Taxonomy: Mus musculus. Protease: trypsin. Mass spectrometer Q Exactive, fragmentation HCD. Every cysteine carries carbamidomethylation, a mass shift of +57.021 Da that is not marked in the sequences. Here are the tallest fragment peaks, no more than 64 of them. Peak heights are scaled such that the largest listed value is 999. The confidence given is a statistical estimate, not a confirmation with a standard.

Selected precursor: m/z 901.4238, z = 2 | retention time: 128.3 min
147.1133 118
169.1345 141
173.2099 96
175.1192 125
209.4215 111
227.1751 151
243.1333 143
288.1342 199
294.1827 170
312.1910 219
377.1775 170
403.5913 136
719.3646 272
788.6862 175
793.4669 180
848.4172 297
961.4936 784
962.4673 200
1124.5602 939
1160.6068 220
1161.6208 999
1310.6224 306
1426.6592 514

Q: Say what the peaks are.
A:
* 175.1192 = y1
* 243.1333 = internal-LE
* 288.1342 = b3-H2O
* 377.1775 = b4
* 719.3646 = y6
* 848.4172 = y7
* 961.4936 = y8
* 1124.5602 = y9
* 1310.6224 = y10

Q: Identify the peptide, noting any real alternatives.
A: GTFADWYLEQLTSDR (99%)

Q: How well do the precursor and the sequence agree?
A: Calculated m/z 901.4232 implies an error of +0.6 ppm.